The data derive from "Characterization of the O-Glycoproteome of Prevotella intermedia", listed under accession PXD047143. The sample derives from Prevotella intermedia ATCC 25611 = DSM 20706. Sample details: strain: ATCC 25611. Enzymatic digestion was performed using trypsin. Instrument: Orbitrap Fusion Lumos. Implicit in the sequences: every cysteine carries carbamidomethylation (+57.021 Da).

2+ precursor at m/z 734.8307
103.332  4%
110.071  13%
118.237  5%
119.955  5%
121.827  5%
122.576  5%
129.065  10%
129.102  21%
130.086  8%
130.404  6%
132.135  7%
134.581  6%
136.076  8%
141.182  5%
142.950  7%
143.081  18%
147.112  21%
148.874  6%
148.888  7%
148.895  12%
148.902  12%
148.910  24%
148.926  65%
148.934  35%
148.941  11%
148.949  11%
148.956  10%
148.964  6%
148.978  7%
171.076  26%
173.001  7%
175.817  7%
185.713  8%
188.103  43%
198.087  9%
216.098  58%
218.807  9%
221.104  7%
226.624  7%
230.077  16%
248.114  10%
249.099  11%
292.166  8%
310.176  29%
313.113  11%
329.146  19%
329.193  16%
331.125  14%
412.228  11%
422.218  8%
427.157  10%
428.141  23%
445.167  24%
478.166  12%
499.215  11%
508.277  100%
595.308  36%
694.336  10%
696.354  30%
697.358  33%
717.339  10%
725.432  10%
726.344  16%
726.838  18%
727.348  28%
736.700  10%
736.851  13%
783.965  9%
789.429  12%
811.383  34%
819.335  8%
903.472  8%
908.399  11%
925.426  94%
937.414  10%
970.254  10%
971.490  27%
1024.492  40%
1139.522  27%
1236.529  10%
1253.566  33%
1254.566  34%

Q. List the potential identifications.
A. NTNDVNDTSPTYK
Posterior probability: 99%

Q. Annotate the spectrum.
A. 508.277 [y4] | 925.426 [y8] | 216.098 [b2] | 188.103 [a2] | 1024.492 [y9] | 595.308 [y5] | 1254.566 [y11 13C] | 811.383 [y7] | 1253.566 [y11] | 696.354 [y6] | 310.176 [y2] | 1139.522 [y10] | 445.167 [b4] | 428.141 [b4-NH3] | 147.112 [y1] | 129.102 [y1-H2O] | 329.146 [NDV internal] | 230.077 [ND internal] | 331.125 [TND internal] | 908.399 [y8-NH3] | 313.113 [b3-NH3] | 427.157 [b4-H2O] | 1236.529 [y11-NH3] | 198.087 [b2-H2O] | 136.076 [imm(Y)] | 292.166 [y2-H2O] | 130.086 [y1-NH3]